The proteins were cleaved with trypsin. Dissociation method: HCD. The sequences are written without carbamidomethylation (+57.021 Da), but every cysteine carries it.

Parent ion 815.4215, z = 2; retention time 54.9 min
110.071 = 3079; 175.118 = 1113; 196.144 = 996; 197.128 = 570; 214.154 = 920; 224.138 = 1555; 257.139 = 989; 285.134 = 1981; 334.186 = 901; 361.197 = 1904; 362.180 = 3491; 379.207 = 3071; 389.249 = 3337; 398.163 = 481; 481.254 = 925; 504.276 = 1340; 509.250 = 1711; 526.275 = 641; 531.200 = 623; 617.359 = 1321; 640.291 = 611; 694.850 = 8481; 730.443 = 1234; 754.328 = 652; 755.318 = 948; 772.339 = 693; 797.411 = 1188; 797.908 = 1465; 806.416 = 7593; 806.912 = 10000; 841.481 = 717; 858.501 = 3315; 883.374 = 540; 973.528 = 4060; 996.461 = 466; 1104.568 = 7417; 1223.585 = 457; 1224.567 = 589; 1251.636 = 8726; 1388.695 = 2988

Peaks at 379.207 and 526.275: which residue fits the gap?
The difference is 147.068, which corresponds to phenylalanine (F), residue mass 147.068.

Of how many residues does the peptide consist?
It contains 13 residues.

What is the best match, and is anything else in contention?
{"QLHFMDQLLDTIR": 0.99}

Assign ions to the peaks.
110.071  Imm-H
175.118  y1
214.154  a2
224.138  b2-H2O
257.139  int(HF-CO)
285.134  int(HF)
361.197  b3-H2O
362.180  b3-NH3
379.207  b3
389.249  y3
504.276  y4
509.250  b4-NH3
526.275  b4
531.200  int(HFMD)
617.359  y5
640.291  b5-NH3
694.850  y11 2+
730.443  y6
754.328  b6-H2O
755.318  b6-NH3
772.339  b6
806.416  precursor-H2O 2+
806.912  precursor-NH3 2+
841.481  y7-NH3
858.501  y7
883.374  b7-NH3
973.528  y8
996.461  b8-NH3
1104.568  y9
1223.585  b10-H2O
1224.567  b10-NH3
1251.636  y10
1388.695  y11